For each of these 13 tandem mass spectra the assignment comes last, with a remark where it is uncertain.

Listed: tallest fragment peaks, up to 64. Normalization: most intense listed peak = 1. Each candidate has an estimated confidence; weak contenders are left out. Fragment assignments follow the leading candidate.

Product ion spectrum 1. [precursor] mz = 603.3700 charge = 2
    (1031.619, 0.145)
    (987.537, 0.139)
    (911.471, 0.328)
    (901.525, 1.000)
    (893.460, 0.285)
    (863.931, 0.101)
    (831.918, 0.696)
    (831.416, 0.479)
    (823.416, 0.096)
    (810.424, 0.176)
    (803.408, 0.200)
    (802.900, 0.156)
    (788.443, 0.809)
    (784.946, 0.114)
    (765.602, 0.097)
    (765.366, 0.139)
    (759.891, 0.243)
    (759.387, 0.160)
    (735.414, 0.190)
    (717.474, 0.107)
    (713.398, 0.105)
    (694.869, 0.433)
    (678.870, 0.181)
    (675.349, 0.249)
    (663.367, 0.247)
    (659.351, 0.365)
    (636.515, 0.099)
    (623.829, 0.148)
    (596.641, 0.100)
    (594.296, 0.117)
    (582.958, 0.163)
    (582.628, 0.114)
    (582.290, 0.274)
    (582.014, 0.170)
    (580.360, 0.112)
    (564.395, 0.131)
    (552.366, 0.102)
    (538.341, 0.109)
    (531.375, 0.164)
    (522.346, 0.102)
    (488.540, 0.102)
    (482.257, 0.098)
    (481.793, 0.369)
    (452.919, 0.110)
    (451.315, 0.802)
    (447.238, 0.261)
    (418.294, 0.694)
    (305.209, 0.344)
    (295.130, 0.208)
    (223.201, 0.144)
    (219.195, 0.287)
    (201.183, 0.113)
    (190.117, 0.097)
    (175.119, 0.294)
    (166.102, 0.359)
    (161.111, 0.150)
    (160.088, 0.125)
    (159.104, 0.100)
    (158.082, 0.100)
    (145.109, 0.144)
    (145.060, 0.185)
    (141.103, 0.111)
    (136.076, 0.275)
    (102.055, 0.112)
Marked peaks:
175.119	y1+
418.294	b1+
531.375	b2+
675.349	y6+
717.474	b3+
788.443	y7+
1031.619	b7+
Best match: (+304.21)-ILWSGVAR (confidence 0.30); or anything else (confidence 0.70)

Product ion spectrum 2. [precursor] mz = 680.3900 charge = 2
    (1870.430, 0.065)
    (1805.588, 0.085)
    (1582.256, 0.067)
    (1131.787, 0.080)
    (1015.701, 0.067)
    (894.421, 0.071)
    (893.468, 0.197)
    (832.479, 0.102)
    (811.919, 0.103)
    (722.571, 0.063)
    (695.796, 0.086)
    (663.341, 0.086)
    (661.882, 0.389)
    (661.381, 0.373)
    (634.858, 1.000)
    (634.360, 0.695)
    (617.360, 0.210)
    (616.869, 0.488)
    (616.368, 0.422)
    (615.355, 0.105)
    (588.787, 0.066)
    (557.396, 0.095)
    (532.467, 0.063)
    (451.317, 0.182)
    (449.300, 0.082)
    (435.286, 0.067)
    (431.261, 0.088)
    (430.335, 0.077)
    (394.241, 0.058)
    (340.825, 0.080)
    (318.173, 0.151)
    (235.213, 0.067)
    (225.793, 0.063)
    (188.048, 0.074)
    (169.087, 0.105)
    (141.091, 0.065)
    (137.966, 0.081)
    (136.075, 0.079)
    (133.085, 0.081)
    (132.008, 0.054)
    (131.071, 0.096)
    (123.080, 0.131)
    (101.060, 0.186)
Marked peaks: nothing assigned
Best match: not identified

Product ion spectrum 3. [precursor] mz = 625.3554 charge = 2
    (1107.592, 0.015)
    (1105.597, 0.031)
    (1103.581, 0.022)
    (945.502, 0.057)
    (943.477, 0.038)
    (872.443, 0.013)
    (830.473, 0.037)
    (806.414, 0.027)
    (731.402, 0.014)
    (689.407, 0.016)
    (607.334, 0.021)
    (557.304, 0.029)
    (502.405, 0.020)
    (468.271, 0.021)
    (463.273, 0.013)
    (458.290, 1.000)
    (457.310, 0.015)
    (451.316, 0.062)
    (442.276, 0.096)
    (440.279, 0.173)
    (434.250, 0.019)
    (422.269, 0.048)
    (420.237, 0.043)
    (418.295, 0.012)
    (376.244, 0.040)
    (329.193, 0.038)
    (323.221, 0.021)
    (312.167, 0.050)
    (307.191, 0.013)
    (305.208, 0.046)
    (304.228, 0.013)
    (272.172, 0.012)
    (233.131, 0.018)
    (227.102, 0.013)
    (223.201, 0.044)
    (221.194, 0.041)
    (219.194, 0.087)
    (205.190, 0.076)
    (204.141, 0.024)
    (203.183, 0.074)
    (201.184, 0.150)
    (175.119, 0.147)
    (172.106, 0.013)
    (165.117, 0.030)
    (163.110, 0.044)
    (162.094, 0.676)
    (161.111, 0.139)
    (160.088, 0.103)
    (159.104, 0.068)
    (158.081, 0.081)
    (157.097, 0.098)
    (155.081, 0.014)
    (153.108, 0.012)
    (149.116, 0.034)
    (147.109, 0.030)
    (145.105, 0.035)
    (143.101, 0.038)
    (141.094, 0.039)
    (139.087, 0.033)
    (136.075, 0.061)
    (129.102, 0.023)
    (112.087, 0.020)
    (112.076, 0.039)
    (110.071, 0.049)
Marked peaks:
112.087	imm R-NH3
175.119	y1+
420.237	b1+
689.407	b4+
731.402	y7+
830.473	y8+
Best match: (+304.21)-DVGLIASDR (confidence 0.50); or anything else (confidence 0.50)

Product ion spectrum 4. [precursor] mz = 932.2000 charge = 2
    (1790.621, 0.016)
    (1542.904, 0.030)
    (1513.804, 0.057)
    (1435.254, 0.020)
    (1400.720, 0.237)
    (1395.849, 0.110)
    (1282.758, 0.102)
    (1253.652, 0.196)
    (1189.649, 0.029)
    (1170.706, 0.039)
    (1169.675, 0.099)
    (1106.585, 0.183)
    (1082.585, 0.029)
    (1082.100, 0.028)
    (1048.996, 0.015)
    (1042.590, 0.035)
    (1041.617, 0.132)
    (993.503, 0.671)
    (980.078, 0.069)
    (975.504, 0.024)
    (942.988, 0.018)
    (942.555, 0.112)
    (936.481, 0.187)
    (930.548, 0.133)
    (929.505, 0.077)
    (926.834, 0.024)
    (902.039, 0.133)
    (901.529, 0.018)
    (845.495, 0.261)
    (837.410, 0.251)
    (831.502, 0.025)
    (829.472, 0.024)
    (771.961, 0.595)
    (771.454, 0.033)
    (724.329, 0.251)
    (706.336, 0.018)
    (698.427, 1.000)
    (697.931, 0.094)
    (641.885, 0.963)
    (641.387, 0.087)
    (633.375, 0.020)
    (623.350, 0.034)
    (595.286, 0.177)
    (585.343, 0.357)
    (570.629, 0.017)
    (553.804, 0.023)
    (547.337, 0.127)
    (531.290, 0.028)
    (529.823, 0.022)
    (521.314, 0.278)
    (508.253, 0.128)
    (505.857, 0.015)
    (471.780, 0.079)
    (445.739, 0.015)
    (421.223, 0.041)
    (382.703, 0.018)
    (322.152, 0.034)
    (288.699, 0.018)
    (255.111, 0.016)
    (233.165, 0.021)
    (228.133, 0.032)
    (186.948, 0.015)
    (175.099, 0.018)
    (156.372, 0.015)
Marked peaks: nothing assigned
Best match: unknown

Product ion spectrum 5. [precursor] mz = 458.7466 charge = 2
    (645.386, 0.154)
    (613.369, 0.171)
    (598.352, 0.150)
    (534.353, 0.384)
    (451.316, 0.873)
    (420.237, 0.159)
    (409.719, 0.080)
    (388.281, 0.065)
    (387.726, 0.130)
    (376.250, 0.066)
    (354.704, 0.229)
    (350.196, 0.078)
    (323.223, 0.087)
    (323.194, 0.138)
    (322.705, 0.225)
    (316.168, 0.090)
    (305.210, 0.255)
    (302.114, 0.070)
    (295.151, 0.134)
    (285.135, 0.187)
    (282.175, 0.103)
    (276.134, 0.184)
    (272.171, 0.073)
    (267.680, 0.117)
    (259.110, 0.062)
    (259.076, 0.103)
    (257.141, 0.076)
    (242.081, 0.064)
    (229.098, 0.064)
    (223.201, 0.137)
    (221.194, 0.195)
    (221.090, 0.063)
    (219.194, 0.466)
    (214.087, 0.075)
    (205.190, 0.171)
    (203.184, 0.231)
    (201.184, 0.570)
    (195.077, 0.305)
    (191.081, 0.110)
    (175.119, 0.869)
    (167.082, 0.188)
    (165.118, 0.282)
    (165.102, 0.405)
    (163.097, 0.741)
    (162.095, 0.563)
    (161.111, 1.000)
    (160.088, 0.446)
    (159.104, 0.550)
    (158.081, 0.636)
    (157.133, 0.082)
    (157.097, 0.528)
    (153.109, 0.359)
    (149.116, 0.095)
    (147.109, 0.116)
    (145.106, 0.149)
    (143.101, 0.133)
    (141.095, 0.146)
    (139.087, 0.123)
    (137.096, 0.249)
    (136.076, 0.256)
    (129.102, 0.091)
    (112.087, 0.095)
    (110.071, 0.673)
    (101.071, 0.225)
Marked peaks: nothing assigned
Best match: unidentified

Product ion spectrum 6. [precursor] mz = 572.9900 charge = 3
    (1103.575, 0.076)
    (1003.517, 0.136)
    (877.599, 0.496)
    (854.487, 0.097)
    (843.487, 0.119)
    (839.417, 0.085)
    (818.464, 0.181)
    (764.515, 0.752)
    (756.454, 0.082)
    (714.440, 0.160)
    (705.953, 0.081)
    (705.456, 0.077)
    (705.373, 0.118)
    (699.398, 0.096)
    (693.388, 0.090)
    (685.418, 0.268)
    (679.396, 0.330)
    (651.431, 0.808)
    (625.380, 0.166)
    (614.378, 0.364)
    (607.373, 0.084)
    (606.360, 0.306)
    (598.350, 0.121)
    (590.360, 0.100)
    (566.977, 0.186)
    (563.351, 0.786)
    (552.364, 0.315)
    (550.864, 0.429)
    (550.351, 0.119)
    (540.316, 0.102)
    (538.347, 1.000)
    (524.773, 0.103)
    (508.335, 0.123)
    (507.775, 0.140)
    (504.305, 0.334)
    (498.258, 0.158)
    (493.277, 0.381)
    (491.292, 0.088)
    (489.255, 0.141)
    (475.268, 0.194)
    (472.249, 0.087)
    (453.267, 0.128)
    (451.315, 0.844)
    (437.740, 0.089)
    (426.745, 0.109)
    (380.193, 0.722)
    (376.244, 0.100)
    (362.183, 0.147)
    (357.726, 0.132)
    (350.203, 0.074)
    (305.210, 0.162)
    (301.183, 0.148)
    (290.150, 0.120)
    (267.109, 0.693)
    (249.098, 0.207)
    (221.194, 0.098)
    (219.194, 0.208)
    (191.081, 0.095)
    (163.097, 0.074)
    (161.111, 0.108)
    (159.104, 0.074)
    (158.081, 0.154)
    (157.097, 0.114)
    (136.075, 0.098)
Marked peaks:
136.075	imm Y
305.210	whole tag
376.244	b1+
451.315	y1+
504.305	b2+
566.977	parent-H2O+++
614.378	y2+
685.418	y3+
714.440	b4+
756.454	y4+
843.487	y5+
1003.517	y6+
1103.575	b8+
Best match: (+304.21)-AQPLC(+57.02)SAAYK(+304.21) (confidence 0.99)
Share of listed intensity explained: 20%
Backbone bonds with an ion: 8 of 9
Protein: Choline/carnitine acyltransferase domain-containing protein (PTTT1_LOCUS22284, A0A8J9S8V7)
Taxon: Phaeodactylum tricornutum

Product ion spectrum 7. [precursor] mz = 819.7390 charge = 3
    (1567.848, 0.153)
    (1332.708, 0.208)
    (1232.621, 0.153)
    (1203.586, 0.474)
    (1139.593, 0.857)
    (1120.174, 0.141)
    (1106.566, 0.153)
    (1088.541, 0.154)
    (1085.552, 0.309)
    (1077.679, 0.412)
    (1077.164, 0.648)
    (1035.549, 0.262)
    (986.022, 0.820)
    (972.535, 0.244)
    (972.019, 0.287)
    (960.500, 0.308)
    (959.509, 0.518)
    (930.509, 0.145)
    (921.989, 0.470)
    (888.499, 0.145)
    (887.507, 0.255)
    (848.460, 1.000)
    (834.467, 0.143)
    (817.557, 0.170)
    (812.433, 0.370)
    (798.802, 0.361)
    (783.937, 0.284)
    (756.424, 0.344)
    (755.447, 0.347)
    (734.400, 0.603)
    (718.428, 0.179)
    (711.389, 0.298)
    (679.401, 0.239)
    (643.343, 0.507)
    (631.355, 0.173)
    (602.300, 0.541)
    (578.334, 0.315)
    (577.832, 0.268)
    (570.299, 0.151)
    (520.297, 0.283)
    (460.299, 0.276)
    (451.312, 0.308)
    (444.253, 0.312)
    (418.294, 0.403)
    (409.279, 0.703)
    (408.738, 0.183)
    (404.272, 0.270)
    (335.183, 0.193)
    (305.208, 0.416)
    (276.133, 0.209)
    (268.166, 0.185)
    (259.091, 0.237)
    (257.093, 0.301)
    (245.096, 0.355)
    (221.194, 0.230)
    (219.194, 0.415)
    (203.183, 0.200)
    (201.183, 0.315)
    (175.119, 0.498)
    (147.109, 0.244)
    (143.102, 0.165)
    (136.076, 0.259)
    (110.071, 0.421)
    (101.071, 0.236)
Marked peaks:
101.071	imm Q
175.119	y1+
418.294	b1+
643.343	y5+
718.428	b4+
756.424	y6+
1085.552	y9+
1232.621	y10+
Best match: (+304.21)-LTQASGSM(+15.99)EFDDVLPELER (confidence 0.75); or anything else (confidence 0.25)

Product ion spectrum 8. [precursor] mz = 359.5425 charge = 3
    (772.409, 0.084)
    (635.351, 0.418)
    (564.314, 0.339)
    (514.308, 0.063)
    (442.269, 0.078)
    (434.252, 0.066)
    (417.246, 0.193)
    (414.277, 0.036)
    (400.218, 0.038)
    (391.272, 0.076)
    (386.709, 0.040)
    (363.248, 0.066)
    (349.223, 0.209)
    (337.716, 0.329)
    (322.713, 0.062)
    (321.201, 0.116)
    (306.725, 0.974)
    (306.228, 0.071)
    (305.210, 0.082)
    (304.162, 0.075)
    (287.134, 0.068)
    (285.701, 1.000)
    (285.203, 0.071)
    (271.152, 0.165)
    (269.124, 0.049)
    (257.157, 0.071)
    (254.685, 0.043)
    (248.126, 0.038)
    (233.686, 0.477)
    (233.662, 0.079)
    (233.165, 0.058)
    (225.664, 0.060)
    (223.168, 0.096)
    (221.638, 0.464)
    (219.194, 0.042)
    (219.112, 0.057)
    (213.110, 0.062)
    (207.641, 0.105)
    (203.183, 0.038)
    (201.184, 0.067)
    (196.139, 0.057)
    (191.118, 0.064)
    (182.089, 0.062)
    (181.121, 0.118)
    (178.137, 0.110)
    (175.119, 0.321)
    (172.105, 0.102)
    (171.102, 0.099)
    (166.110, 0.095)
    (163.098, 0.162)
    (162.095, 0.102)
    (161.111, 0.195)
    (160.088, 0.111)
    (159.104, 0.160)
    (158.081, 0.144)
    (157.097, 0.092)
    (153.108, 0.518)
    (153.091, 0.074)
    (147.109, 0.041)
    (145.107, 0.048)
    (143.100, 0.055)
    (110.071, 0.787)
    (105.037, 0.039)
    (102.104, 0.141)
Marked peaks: nothing assigned
Best match: unassigned

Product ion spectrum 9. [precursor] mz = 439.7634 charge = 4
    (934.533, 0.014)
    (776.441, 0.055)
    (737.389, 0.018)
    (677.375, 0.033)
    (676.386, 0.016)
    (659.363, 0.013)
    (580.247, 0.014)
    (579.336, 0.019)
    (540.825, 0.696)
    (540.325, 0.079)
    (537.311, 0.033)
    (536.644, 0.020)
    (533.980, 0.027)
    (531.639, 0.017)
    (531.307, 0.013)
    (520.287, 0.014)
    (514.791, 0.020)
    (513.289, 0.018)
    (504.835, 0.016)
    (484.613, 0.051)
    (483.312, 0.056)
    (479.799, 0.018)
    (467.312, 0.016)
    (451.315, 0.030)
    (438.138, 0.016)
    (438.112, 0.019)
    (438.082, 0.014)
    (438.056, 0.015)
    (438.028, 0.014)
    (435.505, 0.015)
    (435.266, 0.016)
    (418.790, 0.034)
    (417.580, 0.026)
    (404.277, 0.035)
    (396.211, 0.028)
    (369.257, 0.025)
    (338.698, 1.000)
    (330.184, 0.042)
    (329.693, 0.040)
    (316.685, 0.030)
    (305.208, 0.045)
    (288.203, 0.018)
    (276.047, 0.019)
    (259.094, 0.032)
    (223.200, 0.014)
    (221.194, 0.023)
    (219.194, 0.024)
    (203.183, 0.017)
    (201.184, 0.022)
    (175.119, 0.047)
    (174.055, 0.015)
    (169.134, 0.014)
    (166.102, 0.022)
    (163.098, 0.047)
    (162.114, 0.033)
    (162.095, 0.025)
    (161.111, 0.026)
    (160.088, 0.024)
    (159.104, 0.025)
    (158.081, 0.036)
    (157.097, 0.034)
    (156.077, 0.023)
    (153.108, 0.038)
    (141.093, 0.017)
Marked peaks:
175.119	y1+
329.693	y5-H2O++
330.184	y5-NH3++
338.698	y5++
396.211	y6++
404.277	b1+
418.790	b2++
435.266	parent-H2O++++
435.505	parent-NH3++++
483.312	b3++
540.825	b4++
579.336	y4+
659.363	y5-NH3+
676.386	y5+
677.375	internal K(+304.21)ED
Best match: (+304.21)-VK(+304.21)EDPTFRR (confidence 0.90)
Share of listed intensity explained: 63%
Backbone bonds with an ion: 6 of 8
Protein: Molecular chaperone DnaJ (PTTT1_LOCUS7424, A0A8J9S3G5)
Taxon: Phaeodactylum tricornutum

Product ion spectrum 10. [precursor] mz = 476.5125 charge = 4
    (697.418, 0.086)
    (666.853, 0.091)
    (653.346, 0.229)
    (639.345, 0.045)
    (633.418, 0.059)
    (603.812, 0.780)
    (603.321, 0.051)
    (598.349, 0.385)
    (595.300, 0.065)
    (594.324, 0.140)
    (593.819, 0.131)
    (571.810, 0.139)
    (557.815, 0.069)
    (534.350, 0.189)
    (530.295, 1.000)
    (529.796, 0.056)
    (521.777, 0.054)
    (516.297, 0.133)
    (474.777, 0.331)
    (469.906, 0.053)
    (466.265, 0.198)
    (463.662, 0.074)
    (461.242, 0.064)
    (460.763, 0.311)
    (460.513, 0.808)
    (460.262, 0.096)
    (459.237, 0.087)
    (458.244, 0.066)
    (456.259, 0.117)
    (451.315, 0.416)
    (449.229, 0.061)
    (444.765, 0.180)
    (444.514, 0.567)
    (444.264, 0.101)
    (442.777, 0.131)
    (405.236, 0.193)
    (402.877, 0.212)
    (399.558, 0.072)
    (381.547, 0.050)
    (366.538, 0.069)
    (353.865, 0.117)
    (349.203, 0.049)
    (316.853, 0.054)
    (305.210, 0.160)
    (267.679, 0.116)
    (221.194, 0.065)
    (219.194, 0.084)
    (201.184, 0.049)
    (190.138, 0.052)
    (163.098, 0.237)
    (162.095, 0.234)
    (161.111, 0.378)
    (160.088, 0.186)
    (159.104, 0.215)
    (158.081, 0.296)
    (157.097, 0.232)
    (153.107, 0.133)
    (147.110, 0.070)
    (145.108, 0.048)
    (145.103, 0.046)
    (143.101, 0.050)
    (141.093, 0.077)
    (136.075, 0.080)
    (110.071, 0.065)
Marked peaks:
305.210	whole tag
451.315	y1+
460.513	parent-CH4SO++++
460.763	parent-CH4SO++++ 13C
466.265	b5++
521.777	b6-NH3++
530.295	b6++
534.350	y2-CH4SO+
595.300	b7-NH3++
598.349	y2+
603.812	b7++
633.418	y3-CH4SO+
653.346	b8++
697.418	y3+
Best match: (+304.21)-QLRDNQM(+15.99)VM(+15.99)K(+304.21) (confidence 0.55); or anything else (confidence 0.45)

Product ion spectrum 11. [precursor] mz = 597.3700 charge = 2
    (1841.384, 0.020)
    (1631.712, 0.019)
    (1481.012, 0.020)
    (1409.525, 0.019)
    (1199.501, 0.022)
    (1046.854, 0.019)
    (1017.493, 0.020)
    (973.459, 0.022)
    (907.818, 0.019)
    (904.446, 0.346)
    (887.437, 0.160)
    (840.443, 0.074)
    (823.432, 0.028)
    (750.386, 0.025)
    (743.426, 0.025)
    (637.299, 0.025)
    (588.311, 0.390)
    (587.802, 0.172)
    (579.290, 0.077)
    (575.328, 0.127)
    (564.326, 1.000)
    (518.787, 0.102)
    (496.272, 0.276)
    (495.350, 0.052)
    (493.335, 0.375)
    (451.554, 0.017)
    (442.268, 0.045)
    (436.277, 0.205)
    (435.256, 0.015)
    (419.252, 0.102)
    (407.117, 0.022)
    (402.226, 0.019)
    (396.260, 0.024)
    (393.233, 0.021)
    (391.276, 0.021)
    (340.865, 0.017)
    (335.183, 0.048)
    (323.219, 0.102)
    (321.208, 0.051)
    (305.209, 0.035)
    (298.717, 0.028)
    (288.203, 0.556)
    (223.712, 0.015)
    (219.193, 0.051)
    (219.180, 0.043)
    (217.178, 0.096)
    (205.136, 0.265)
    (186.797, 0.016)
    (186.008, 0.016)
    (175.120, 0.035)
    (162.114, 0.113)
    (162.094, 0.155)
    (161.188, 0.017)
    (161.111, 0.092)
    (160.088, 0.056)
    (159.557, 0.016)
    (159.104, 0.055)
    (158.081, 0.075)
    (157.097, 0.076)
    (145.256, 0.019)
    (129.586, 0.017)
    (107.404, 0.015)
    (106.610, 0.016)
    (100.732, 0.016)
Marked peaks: nothing assigned
Best match: no reliable match

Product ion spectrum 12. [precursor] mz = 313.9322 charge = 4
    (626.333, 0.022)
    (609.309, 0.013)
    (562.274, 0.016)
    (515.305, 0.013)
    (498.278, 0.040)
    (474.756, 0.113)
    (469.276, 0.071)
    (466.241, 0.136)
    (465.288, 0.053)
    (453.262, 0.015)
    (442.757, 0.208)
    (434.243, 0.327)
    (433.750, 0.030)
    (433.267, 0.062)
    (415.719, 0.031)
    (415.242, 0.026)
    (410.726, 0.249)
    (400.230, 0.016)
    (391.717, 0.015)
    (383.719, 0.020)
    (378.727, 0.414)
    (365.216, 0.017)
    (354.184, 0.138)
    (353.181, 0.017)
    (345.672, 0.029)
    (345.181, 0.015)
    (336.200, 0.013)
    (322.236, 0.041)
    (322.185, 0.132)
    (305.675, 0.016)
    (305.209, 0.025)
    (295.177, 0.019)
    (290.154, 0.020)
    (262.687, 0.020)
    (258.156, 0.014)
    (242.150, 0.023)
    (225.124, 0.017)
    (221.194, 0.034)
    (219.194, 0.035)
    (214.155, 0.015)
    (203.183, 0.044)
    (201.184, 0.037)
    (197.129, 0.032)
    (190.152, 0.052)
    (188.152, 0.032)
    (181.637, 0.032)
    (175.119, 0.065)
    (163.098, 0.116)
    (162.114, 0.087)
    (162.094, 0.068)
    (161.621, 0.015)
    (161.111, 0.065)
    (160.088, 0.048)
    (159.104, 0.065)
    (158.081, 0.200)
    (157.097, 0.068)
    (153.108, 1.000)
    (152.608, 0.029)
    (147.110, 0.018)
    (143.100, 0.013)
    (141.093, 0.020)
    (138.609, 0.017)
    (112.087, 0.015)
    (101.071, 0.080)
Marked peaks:
101.071	imm Q
112.087	imm R-NH3
175.119	y1+
258.156	y4-CH4SO++
290.154	y4++
322.185	y5-CH4SO++
345.181	y5-H2O++
345.672	y5-NH3++
354.184	y5++
378.727	y6-CH4SO++
410.726	y6++
415.242	y3-NH3+
433.267	b1+
515.305	y4-CH4SO+
562.274	y4-NH3+
Best match: (+304.21)-QLQM(+15.99)TRR (confidence 0.65); or anything else (confidence 0.35)

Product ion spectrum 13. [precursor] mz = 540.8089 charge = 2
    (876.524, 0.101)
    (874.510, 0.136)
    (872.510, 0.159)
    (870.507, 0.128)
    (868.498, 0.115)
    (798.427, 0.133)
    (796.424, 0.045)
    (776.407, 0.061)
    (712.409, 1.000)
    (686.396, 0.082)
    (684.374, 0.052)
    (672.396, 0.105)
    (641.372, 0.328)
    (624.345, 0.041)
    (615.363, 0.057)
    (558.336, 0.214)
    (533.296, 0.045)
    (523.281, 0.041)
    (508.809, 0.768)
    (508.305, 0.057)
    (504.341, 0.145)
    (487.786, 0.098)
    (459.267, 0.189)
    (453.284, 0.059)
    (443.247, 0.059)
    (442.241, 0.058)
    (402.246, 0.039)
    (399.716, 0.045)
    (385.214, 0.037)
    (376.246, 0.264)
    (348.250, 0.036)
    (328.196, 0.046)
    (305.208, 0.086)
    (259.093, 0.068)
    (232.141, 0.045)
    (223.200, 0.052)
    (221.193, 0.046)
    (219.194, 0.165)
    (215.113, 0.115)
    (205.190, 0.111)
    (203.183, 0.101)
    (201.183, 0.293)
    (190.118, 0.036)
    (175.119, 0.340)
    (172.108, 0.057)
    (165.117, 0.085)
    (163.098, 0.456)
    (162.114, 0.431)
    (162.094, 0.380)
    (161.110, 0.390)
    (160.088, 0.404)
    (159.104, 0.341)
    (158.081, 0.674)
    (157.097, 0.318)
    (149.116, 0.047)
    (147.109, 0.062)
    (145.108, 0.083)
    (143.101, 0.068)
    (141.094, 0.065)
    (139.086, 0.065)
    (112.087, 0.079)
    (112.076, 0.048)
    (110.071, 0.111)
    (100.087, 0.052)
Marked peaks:
112.087	imm R-NH3
175.119	y1+
215.113	y2-NH3+
232.141	y2+
328.196	y3-NH3+
376.246	b1+
402.246	y4+
442.241	y5-NH3+
459.267	y5+
508.809	parent-CH4SO++
523.281	b2+
558.336	y6+
641.372	y7-CH4SO+
672.396	b5-CH4SO+
Best match: (+304.21)-AM(+15.99)VGGLGR (confidence 0.90)
Share of listed intensity explained: 25%
Backbone bonds with an ion: 6 of 7
Protein: U3 small nucleolar RNA-associated protein 14 (PHATRDRAFT_50246, B7GDF7)
Taxon: Phaeodactylum tricornutum

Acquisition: Source organism: Phaeodactylum tricornutum. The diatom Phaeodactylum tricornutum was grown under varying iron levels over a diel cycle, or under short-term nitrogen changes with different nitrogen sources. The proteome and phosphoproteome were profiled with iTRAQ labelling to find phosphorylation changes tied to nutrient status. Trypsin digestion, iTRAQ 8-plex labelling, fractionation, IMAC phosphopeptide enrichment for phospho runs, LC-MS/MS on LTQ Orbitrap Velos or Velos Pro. Proteolytic enzyme: trypsin. MS instrument: LTQ Orbitrap Velos.